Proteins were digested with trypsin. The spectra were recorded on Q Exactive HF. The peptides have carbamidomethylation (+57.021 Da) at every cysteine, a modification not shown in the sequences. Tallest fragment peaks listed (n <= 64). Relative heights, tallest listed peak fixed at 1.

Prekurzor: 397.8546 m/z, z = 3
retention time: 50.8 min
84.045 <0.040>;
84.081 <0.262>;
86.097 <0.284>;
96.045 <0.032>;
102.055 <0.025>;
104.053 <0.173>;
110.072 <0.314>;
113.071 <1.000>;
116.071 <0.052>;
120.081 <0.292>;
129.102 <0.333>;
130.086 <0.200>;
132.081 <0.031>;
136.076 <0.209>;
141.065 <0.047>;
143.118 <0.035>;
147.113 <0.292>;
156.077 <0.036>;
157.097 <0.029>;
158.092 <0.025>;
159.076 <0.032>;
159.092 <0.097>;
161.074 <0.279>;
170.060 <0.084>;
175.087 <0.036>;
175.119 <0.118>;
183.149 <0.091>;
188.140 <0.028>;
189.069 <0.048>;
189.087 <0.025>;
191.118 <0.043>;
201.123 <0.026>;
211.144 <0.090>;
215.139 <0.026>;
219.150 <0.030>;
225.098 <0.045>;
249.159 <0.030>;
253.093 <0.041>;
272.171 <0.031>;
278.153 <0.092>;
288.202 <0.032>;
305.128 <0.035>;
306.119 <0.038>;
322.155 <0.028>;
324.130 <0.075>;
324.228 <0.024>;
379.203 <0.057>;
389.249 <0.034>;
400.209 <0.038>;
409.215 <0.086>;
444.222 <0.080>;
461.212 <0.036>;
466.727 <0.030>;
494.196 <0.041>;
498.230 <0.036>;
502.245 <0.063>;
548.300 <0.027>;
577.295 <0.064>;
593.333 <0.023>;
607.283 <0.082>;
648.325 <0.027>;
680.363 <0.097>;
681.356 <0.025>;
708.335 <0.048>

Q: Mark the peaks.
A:
mz,ion
147.113,y1 +K
278.153,y2 +M
379.203,y3 +T
593.333,y5 +TI
680.363,y6 +S
409.215,y7(2+) +H
466.727,y8(2+) +D
502.245,y9(2+) +A
189.069,b2 +GM
129.102,y1-H2O
130.086,y1-NH3
400.209,y7-H2O(2+)
161.074,a2
324.130,int ADH
84.081,imm(K-NH3)
86.097,imm(L/I)
104.053,imm(M)
110.072,imm(H)

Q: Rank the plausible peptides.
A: GMADHSTITMK
Probability: 99%
Competing matches: none

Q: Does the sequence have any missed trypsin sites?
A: Count: 0.

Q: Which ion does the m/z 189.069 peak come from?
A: The identity of the m/z 189.069 peak is b2: the first 2 residues (GM), charge 1+.